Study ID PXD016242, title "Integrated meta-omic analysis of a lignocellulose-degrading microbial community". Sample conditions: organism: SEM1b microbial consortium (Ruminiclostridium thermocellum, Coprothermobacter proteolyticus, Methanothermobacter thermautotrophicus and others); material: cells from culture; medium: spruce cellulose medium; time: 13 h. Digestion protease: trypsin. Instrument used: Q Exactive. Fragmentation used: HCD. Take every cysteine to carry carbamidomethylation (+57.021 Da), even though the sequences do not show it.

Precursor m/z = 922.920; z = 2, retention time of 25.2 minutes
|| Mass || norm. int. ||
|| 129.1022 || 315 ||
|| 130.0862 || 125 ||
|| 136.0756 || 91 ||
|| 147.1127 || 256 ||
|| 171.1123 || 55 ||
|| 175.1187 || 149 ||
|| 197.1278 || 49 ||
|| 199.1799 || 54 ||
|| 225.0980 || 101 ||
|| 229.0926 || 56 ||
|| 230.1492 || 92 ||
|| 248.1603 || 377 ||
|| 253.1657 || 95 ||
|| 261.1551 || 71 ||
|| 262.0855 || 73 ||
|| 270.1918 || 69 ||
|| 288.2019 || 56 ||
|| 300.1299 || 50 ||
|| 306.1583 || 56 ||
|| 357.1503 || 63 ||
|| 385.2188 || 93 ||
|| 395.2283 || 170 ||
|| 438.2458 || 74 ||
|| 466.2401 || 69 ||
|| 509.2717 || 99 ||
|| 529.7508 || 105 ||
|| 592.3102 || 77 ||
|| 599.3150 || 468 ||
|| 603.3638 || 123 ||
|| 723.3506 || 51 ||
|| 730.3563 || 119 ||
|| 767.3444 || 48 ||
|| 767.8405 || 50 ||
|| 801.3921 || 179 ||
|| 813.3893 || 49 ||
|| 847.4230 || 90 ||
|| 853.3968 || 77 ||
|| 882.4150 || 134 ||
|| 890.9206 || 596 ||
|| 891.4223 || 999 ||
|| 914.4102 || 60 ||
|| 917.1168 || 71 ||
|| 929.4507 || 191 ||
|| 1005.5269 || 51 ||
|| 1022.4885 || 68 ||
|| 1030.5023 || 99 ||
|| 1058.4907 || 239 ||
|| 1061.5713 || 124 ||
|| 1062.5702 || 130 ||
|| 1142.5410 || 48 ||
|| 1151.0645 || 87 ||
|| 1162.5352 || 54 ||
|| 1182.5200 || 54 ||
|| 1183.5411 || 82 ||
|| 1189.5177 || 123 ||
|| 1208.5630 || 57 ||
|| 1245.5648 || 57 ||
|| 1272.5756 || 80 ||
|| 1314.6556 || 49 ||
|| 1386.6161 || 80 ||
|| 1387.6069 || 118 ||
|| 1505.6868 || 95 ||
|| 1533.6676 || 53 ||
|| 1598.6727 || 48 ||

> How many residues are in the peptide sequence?
It has 15 residues.

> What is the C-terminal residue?
K, lysine.

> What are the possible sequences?
IRDVDMAQEMM[Oxidation]NFTK
ID confidence: very likely
Could also be: IRDVDMAQEM[Oxidation]MNFTK (long shot)
Positional isomers that this scan does not fully resolve.

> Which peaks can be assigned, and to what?
129.10 (y_1-H2O); 130.09 (y_1-NH3); 147.11 (y_1); 230.15 (y_2-H2O); 248.16 (y_2); 253.17 (b_2-NH3); 270.19 (b_2); 385.22 (b_3); 395.23 (y_3); 509.27 (y_4); 529.75 (b_9²⁺); 592.31 (y_5-CH4SO); 599.32 (b_5); 723.35 (y_6-CH4SO); 730.36 (b_6); 801.39 (b_7); 890.92 (precursor-CH4SO²⁺); 891.42 (precursor-CH4SO²⁺ 13C); 914.41 (precursor-NH3²⁺); 929.45 (b_8); 1030.50 (a_9); 1058.49 (b_9); 1182.52 (y_10-CH4SO); 1272.58 (b_11-CH4SO); 1386.62 (b_12-CH4SO)

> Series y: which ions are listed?
y1, y2, y3 and y4.

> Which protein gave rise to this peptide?
Flagellin (Cthe_2237, A3DHL0, Acetivibrio thermocellus), residues 232 to 246 (not unique: other genes encoding it, 1).

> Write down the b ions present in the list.
b2, b3, b5, b6, b7, b8 and b9.